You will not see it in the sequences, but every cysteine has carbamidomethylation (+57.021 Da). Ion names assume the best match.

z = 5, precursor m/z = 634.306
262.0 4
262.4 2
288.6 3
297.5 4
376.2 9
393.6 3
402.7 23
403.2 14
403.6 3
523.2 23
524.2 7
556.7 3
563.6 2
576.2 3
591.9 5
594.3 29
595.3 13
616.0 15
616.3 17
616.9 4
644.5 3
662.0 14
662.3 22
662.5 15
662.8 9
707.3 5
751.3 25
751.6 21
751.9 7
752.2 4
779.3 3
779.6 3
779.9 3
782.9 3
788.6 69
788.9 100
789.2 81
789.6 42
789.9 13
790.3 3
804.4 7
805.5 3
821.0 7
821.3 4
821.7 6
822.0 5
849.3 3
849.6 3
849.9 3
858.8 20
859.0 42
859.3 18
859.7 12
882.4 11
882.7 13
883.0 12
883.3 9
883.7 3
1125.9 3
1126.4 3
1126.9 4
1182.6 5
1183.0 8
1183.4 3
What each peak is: 376.2 is y(3)+ +TQK | 523.2 is y(4)+ +F | 594.3 is y(5)+ +A | 707.3 is y(6)+ +L | 804.4 is y(7)+ +P | 402.7 is y(7)++ | 779.6 is y(14)++ | 859.3 is y(15)++ +C | 788.6 is b(21)+++ | 858.8 is b(23)+++ +PL | 882.4 is b(24)+++ +A | 576.2 is y(5)-H2O+ | 524.2 is y(4)+ M+1 | 595.3 is y(5)+ M+1
Proposed peptide: VAAEDWKKGETFSCM(ox)VGHEALPLAFTQK isolated at M+1 [medium, 75%]
Neutral mass: 3166.494 Da (M+1 peak)

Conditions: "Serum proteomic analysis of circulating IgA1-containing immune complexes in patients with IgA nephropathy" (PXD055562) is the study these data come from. Taxon: Homo sapiens. The protein sample was treated with trypsin for digestion. Recorded with CID fragmentation (instrument: LTQ Orbitrap Velos). Low-resolution MS/MS; allow 0.5 m/z on fragment masses.